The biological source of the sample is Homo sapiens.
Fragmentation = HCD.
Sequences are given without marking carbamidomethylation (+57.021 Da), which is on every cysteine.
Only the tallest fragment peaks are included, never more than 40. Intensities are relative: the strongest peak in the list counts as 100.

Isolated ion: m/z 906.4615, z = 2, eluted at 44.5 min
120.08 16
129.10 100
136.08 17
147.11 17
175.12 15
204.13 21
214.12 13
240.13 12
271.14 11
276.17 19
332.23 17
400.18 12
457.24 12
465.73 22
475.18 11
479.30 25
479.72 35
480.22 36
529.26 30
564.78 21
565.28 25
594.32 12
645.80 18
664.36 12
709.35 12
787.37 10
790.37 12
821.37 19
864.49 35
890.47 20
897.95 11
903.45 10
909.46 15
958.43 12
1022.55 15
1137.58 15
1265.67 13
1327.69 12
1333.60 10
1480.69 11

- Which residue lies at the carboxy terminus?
  K, lysine.

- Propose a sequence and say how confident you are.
  VNGEFKDLSLDDFKGK
Probability correct: 0.99

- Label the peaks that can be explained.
  immonium F 120.08
y1-H2O+ 129.10
y1+ 147.11
y2+ 204.13
b2+ 214.12
b3+ 271.14
y3+ 332.23
b4+ 400.18
y4+ 479.30
y5+ 594.32
y6+ 709.35
b7+ 790.37
precursor-NH3++ 897.95
b8+ 903.45
y8+ 909.46
y9+ 1022.55
y10+ 1137.58
y11+ 1265.67
b13+ 1480.69

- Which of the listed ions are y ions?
  y1, y2, y3, y4, y5, y6, y8, y9, y10 and y11.

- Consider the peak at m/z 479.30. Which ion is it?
  m/z 479.30 corresponds to y4+, i.e. the last 4 residues (FKGK), charge 1+.

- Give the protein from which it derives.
  Thioredoxin-dependent peroxide reductase, mitochondrial (PRDX3, P30048), residues 78 to 93.